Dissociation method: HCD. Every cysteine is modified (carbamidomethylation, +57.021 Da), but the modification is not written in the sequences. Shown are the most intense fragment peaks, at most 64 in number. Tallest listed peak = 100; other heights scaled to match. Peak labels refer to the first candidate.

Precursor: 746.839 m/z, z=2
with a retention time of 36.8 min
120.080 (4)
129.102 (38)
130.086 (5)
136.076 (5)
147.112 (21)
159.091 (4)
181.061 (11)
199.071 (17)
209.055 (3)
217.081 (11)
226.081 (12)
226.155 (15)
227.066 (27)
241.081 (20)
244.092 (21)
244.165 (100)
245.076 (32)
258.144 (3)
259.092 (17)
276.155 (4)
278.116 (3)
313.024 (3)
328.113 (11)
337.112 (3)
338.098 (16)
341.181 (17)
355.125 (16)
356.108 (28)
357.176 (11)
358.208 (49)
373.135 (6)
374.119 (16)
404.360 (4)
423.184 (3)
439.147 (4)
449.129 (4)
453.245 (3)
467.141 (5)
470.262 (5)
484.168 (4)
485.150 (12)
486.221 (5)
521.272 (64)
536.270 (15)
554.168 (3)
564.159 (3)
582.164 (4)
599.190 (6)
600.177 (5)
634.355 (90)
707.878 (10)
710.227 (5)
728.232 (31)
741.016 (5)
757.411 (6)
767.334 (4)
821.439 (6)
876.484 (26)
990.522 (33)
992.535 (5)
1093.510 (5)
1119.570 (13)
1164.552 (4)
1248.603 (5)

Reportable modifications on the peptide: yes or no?
No.

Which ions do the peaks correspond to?
y1 = 147.11, y2 = 244.17, y3 = 358.21, y4 = 521.27, y5 = 634.36, y7 = 876.48, y8 = 990.52, y9 = 1119.57, y10 = 1248.60, b2 = 245.08, b3 = 374.12, y1-18 = 129.10, y1-17 = 130.09, y2-18 = 226.16, y3-17 = 341.18, b2-18 = 227.07, b3-18 = 356.11, b4-18 = 485.15, b5-18 = 599.19, b5-17 = 600.18, b6-18 = 728.23, a2 = 217.08, int. EN-18 = 226.08, int. EE-18 = 241.08, int. EN = 244.09, int. EE = 259.09, int. EEN-18 = 355.13, int. NEI = 357.18, int. EEN = 373.14, int. NEII = 470.26, int. ENEI = 486.22, immonium Y = 136.08

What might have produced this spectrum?
EDEENEIIYNPK, high

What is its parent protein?
Splicing factor 3A subunit 3 (SF3A3, Q12874), residues 370 to 381.

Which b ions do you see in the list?
b2 and b3.

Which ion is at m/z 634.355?
Peak at m/z 634.355, assigned y5: the last 5 residues (IYNPK), charge 1+.

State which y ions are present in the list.
y1, y2, y3, y4, y5, y7, y8, y9 and y10.